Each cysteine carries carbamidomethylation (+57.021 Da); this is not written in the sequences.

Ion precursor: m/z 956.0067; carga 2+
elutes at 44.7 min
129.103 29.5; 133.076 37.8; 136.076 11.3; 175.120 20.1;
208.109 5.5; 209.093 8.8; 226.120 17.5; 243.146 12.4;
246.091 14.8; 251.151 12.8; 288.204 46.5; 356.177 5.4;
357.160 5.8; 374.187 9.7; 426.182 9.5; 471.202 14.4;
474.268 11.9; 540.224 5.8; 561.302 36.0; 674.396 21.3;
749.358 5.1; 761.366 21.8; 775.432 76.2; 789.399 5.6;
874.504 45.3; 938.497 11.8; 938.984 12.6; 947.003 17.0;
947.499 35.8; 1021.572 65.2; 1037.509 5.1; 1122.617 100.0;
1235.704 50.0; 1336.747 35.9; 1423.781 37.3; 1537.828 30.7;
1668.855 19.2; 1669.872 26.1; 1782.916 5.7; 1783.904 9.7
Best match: KNMNSTLTFVTLSGELR - very high
Mods: none | Calculated monoisotopic mass: 1909.9931 Da | Mass error: +3.0 ppm | Intensity explained: 79% | Backbone bonds with an ion: 14 of 16 | Protein's organism: Homo sapiens | Observed mass: 1909.999 Da
Matched peaks: 175.12 = y1, 288.20 = y2, 474.27 = y4, 561.30 = y5, 775.43 = y7, 874.50 = y8, 1021.57 = y9, 1122.62 = y10, 1235.70 = y11, 1336.75 = y12, 1423.78 = y13, 1537.83 = y14, 1668.86 = y15, 1782.92 = y16, 243.15 = b2, 374.19 = b3, 789.40 = b7, 1037.51 = b9, 226.12 = b2-NH3, 356.18 = b3-H2O, 357.16 = b3-NH3, 471.20 = b4-NH3, 947.00 = p-H2O++, 947.50 = p-NH3++, 246.09 = int NM, 1669.87 = y15 13C

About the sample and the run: Sample origin: Homo sapiens. Fragmentation used: HCD.